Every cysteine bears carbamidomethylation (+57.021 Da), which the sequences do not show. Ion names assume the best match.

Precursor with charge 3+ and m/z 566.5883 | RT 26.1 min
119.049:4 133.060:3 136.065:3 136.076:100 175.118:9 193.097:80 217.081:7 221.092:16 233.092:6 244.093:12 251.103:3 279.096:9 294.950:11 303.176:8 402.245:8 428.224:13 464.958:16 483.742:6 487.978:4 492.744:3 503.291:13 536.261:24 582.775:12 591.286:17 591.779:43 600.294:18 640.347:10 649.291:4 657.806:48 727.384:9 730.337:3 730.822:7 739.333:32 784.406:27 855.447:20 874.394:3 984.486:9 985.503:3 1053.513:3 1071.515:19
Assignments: 175.118 -> y1; 303.176 -> y2; 402.245 -> y3; 503.291 -> y4; 640.347 -> y5; 727.384 -> y6; 784.406 -> y7; 855.447 -> y8; 428.224 -> y8++; 984.486 -> y9; 492.744 -> y9++; 1071.515 -> y10; 536.261 -> y10++; 600.294 -> y11++; 657.806 -> y12++; 739.333 -> y13++; 221.092 -> b2; 483.742 -> y9-H2O++; 1053.513 -> y10-H2O; 591.286 -> y11-H2O++; 591.779 -> y11-NH3++; 649.291 -> y12-NH3++; 730.337 -> y13-H2O++; 730.822 -> y13-NH3++; 193.097 -> a2; 217.081 -> internal SE; 244.093 -> internal N(deam)Q; 251.103 -> internal YN(deam)-CO; 279.096 -> internal YN(deam); 136.076 -> imm(Y)
Call: GYYN(deam)QSEAGSHTVQR (90%); else GYYNQ(deam)SEAGSHTVQR (5%)
The doubt is over which residue is modified.
PTMs: deamidation on N4; Chemical formula: C71H104N22O27; Error: -0.6 ppm; Intensity explained: 90%; Backbone bonds with an ion: 13 of 14; Neutral mass: 1696.743 Da

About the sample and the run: Derived from Homo sapiens. Acquired with HCD fragmentation.